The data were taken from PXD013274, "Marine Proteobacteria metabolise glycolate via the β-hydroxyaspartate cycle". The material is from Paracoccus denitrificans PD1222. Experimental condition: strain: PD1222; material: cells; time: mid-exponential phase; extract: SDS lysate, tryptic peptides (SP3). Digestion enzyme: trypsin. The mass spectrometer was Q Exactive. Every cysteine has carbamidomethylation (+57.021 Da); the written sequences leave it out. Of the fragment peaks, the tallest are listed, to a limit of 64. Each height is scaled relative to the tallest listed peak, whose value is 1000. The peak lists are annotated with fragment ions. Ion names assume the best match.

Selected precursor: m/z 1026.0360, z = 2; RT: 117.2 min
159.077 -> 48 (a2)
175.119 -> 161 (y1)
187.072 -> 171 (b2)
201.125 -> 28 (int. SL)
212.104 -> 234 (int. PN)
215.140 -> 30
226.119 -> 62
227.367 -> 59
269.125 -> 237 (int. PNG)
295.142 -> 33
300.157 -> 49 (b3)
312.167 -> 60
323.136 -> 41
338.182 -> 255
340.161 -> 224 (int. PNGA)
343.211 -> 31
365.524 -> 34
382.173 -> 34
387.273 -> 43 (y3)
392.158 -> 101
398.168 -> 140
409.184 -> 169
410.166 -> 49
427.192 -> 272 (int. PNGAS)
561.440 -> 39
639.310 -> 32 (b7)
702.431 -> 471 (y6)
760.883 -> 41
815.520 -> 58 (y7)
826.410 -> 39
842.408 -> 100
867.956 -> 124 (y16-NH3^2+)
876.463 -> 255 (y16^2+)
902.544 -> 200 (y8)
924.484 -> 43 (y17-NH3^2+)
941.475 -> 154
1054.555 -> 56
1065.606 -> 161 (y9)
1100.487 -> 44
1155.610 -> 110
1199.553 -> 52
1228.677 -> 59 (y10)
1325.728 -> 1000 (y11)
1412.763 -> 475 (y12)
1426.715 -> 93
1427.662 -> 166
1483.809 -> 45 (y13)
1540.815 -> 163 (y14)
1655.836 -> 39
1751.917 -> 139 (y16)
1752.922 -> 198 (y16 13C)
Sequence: DALPNGASPYYSLPAFLVR [0.99]
Modifications: none | Molecular formula: C96H143N23O27 | Calculated monoisotopic mass: 2050.0524 Da | Precursor mass error: +2.5 ppm | From protein: Sulfate ABC transporter, periplasmic sulfate-binding protein (Pden_1798, A1B301) | Position in protein: 105-123 | Measured neutral mass: 2050.057 Da | Order not fixed by the main ion series: D1-A2, P4-N5, P14-F16, L17-V18
Likely co-fragmented peptide: AAIFDDGHSWVGGNPQGDVTLVEFIDYR (3+, m/z 1026.82): y2 338.182, y6 842.408, y7 941.475, y8 1054.555, b10 1100.487, y9 1155.610, b11 1199.553